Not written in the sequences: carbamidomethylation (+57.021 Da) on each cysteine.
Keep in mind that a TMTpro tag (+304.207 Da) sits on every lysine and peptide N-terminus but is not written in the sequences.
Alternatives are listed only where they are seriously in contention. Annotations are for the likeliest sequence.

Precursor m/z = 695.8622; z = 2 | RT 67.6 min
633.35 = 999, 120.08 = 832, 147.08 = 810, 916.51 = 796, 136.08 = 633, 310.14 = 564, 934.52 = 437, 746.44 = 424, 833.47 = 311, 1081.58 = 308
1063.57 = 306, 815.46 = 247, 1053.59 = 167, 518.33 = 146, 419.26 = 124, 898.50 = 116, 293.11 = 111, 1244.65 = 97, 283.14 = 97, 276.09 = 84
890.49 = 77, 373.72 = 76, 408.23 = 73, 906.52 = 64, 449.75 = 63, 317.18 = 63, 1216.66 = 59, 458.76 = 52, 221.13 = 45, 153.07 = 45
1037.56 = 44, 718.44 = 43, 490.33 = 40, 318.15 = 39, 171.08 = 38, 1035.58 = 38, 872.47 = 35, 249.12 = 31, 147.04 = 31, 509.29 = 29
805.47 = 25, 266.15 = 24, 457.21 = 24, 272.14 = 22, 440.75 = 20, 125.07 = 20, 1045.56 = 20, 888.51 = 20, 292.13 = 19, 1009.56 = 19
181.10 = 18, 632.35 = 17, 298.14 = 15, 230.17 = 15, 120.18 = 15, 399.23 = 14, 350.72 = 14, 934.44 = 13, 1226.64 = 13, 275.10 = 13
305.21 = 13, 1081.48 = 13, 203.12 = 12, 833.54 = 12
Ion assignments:
147.08 → y1 +Q
310.14 → y2 +Y
457.21 → y3 +F
419.26 → b1 +N
518.33 → b2 +V
633.35 → b3 +D
746.44 → b4 +L
833.47 → b5 +S
934.52 → b6 +T
1081.58 → b7 +F
1244.65 → b8 +Y
292.13 → y2-H2O
293.11 → y2-NH3
815.46 → b5-H2O
916.51 → b6-H2O
1063.57 → b7-H2O
1226.64 → b8-H2O
490.33 → a2
718.44 → a4
805.47 → a5
906.52 → a6
1053.59 → a7
1216.66 → a8
221.13 → TF-CO internal
249.12 → TF internal
120.08 → immonium F
136.08 → immonium Y
305.21 → intact tag
Assignment: NVDLSTFYQ
Match probability: 99%
Other candidates: none in contention
Modifications: only the fixed ones | Theoretical neutral mass: 1389.7101 Da | Mass error: -0.2 ppm | Explained intensity: 85% | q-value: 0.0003 | Residues whose order the peaks leave open: none

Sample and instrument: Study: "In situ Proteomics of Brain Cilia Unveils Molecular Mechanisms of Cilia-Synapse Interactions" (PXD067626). The analysed material came from Mus musculus. Sample details: extract: streptavidin-enriched biotinylated proteins; fraction: fraction 5. Peptides were produced with trypsin as the protease. Fragmentation by HCD.